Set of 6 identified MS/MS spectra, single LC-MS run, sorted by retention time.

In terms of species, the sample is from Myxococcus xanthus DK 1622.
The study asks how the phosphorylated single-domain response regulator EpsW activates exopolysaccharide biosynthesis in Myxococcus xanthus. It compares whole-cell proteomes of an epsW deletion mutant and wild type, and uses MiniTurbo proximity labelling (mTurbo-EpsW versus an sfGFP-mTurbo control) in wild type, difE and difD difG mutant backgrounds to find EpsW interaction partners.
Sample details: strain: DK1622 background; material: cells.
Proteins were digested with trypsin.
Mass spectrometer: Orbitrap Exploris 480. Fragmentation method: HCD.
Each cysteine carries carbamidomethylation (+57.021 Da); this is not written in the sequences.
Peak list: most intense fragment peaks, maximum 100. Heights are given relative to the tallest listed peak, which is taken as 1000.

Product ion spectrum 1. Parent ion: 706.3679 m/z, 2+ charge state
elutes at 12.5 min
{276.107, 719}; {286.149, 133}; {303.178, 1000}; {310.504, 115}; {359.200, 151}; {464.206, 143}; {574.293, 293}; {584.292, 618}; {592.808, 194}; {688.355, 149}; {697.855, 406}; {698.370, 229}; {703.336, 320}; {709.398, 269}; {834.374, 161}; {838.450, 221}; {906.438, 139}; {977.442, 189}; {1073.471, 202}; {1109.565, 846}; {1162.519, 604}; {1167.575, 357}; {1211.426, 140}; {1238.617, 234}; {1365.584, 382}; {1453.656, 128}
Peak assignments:
303.18: y(2)+ +QR
574.29: y(5)+ +AAE
703.34: y(6)+ +E
592.81: y(10)++
709.40: b(7)+
838.45: b(8)+ +E
1109.57: b(11)+ +AAE
286.15: y(2)-NH3+
1167.58: y(10)-NH3+
584.29: y(10)-NH3++
697.86: precursor-NH3++
Putative peptide: GAVPLRDEAAEQR
Confidence: fairly confident, 90%

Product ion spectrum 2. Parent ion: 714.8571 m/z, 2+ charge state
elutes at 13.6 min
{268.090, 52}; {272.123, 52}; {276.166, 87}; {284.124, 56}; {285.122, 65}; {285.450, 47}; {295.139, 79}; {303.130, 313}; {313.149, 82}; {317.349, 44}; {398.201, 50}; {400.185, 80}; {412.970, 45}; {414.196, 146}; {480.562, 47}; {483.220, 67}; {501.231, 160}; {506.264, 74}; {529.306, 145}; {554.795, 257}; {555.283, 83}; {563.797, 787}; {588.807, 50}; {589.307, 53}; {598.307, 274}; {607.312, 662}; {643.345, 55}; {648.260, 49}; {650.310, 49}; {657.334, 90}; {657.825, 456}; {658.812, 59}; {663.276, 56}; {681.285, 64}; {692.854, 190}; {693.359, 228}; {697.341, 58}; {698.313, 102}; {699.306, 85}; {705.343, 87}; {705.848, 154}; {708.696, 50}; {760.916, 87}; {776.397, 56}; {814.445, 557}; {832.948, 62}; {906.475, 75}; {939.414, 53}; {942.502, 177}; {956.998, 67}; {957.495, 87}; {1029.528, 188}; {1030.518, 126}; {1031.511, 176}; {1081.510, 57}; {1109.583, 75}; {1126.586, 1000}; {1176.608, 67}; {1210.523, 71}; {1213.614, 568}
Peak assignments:
529.31: y(5)+
814.45: y(8)+ +TPS
942.50: y(9)+ +Q
1029.53: y(10)+ +S
1126.59: y(11)+ +P
563.80: y(11)++
1213.61: y(12)+ +S
607.31: y(12)++
303.13: b(3)+ +SQS
400.19: b(4)+ +P
506.26: y(10)-H2O++
554.80: y(11)-H2O++
555.28: y(11)-NH3++
598.31: y(12)-H2O++
285.12: b(3)-H2O+
698.31: b(7)-H2O+
705.85: precursor-H2O++
272.12: internal SPS
295.14: internal QSP-H2O
313.15: internal QSP
414.20: internal PSQT
Putative peptide: SQSPSQTPSPSGLR
Confidence: fairly confident, 90%

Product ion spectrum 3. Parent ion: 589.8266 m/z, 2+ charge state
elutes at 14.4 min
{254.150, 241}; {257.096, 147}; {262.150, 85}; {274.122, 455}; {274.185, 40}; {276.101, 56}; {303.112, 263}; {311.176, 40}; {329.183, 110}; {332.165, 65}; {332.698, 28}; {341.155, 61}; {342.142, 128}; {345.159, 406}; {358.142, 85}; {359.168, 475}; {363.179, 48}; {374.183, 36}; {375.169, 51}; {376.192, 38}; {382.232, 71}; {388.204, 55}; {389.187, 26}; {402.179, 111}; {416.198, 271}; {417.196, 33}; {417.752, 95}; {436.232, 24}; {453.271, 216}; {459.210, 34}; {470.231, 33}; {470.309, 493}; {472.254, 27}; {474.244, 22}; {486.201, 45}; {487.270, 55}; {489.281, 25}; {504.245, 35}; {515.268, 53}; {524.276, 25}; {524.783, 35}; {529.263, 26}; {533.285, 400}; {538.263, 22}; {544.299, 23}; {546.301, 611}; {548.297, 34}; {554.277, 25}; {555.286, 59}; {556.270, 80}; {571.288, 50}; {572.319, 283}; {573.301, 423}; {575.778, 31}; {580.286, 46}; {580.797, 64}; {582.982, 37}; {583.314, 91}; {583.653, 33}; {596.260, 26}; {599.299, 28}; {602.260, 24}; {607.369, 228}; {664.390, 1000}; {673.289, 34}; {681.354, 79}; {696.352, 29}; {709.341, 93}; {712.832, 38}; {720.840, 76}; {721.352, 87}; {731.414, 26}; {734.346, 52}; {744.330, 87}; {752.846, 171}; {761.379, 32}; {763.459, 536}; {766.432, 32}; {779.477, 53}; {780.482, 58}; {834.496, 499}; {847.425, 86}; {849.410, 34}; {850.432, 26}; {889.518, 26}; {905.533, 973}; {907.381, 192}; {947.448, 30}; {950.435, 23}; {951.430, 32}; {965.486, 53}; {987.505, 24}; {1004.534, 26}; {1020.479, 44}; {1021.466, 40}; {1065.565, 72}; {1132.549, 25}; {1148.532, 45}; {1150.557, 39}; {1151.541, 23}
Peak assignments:
274.19: y(2)+ +VR
470.31: y(4)+ +PV
607.37: y(5)+ +H
664.39: y(6)+ +G
332.70: y(6)++
763.46: y(7)+ +V
382.23: y(7)++
834.50: y(8)+ +A
417.75: y(8)++
905.53: y(9)+ +A
453.27: y(9)++
1065.57: y(10)+ +C
533.29: y(10)++
274.12: b(2)+ +LC
345.16: b(3)+ +A
416.20: b(4)+ +A
515.27: b(5)+ +V
709.34: b(7)+ +GH
1004.53: b(10)+ +PVV
554.28: b(6)-H2O+
388.20: a(4)+
487.27: a(5)+
681.35: a(7)+
303.11: internal CAA
402.18: internal CAAV
Putative peptide: LCAAVGHPVVR
Confidence: confident, 99%

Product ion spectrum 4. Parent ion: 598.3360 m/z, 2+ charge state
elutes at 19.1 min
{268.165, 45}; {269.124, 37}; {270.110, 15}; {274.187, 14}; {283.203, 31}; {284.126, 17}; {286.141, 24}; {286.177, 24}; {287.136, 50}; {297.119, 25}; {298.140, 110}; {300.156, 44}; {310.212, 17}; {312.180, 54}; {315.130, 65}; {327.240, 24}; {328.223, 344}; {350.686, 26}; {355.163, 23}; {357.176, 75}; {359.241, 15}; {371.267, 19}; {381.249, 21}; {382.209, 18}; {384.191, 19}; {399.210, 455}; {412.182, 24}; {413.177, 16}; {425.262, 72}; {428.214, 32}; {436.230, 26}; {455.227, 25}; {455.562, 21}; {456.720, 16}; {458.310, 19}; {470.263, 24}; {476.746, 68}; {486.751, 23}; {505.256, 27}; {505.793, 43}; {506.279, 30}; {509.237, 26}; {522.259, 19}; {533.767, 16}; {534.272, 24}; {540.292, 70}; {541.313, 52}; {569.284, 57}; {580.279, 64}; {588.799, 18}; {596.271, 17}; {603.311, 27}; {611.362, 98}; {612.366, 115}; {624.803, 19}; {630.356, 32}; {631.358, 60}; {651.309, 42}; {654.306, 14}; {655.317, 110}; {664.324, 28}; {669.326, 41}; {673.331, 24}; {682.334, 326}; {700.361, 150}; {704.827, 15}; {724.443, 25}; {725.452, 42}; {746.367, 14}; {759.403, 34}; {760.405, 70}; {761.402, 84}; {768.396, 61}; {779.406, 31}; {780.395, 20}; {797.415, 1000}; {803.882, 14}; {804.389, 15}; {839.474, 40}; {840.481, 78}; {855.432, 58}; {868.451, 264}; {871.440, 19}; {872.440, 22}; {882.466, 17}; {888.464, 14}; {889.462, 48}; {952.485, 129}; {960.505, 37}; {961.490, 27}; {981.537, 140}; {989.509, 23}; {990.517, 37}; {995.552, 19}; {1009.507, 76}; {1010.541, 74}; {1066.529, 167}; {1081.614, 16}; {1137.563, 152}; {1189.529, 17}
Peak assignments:
603.31: y(6)+
700.36: y(7)+ +P
350.69: y(7)++
797.42: y(8)+ +P
399.21: y(8)++
868.45: y(9)+ +A
981.54: y(10)+ +L
328.22: b(3)+ +TLL
779.41: y(8)-H2O+
780.40: y(8)-NH3+
310.21: b(3)-H2O+
381.25: b(4)-H2O+
961.49: b(10)-NH3+
284.13: internal PGE
297.12: internal GEQ-H2O
315.13: internal GEQ
412.18: internal PGEQ
509.24: internal PPGEQ
Putative peptide: TLLAPPGEQAAK
Confidence: fairly confident, 90%
Apparently also in the isolation window: GFTQEGDVALR (2+, m/z 596.80): y(3)+ 359.24, y(4)+ 458.31, y(6)+ 630.36, y(7)+ 759.40

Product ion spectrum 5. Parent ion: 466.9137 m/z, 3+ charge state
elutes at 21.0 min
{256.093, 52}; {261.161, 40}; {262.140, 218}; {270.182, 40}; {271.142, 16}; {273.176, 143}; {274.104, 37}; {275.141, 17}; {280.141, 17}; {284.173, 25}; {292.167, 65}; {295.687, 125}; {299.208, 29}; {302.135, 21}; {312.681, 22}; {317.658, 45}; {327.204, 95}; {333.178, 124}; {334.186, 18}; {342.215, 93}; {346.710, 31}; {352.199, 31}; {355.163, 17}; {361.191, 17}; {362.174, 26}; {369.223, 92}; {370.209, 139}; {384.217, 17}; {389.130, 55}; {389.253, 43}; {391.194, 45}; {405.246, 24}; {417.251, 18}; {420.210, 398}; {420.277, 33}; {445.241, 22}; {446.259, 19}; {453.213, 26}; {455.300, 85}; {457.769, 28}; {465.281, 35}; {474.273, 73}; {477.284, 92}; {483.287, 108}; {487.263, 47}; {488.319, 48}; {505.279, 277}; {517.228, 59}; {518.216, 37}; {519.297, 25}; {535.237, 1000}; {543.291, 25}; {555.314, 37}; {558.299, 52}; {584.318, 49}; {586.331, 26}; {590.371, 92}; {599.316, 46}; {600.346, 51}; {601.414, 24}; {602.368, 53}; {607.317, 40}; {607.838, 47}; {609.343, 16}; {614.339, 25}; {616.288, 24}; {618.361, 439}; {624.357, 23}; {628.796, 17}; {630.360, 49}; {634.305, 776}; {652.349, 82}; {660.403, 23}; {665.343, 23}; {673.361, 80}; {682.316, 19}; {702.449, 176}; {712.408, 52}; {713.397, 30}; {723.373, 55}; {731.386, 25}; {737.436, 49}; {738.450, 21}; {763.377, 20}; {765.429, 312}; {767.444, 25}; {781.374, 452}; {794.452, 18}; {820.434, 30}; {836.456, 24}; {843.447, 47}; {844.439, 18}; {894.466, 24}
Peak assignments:
262.14: y(2)+ +DK
333.18: y(3)+ +A
420.21: y(4)+ +S
535.24: y(5)+ +D
634.31: y(6)+ +V
317.66: y(6)++
781.37: y(7)+ +F
391.19: y(7)++
894.47: y(8)+ +L
292.17: b(2)+ +YK
505.28: b(5)+ +GGV
618.36: b(6)+ +L
765.43: b(7)+ +F
517.23: y(5)-H2O+
518.22: y(5)-NH3+
616.29: y(6)-H2O+
275.14: b(2)-NH3+
487.26: b(5)-H2O+
600.35: b(6)-H2O+
477.28: a(5)+
590.37: a(6)+
737.44: a(7)+
256.09: internal DSA-H2O
261.16: internal LF
270.18: internal GVL
274.10: internal DSA
302.14: internal VDS
327.20: internal GGVL
342.22: internal KGGV
362.17: internal FVD
389.13: internal DSAD
417.25: internal GVLF
Putative peptide: YKGGVLFVDSADK
Confidence: confident, 99%

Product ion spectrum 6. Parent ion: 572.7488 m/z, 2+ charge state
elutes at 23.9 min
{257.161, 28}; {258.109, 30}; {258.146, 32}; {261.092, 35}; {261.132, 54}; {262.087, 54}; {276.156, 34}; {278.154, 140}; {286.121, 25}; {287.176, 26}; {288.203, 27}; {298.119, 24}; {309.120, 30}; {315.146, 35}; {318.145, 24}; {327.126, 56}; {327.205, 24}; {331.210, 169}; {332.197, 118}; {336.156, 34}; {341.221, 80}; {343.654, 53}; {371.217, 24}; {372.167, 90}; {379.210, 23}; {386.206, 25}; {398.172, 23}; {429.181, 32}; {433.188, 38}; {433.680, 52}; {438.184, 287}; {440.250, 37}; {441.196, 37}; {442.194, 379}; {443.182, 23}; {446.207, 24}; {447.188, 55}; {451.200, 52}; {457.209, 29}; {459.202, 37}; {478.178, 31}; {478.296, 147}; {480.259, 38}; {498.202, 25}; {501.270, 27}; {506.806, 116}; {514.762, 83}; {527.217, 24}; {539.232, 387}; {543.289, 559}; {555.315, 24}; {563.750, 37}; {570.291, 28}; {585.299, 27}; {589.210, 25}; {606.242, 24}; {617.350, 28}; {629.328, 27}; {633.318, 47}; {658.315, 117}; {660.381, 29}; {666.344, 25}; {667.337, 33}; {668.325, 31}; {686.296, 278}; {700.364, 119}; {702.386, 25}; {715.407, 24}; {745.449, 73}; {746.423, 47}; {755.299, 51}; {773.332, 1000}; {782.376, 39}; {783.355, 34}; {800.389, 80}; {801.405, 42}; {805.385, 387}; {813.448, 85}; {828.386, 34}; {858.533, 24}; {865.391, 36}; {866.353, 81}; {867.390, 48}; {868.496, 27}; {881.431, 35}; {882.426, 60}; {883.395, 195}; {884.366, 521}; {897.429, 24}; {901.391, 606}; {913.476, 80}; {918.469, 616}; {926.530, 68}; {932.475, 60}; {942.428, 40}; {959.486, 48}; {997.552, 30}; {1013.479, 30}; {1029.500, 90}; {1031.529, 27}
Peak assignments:
278.15: y(2)+ +MK
438.18: y(3)+ +C
539.23: y(4)+ +T
686.30: y(5)+ +F
343.65: y(5)++
773.33: y(6)+ +S
901.39: y(7)+ +Q
451.20: y(7)++
372.17: b(3)+ +GWQ
459.20: b(4)+ +S
884.37: y(7)-NH3+
442.19: y(7)-H2O++
563.75: precursor-H2O++
262.09: internal TC
315.15: internal WQ
318.15: internal SFT-H2O
336.16: internal SFT
Putative peptide: GWQSFTCMK
Confidence: confident, 99%
Apparently also in the isolation window: MGPLKDLLEK (2+, m/z 572.33): y(2)+ 276.16, b(3)+ 286.12, y(5)+ 617.35, y(6)+ 745.45, y(7)+ 858.53, b(8)+ 868.50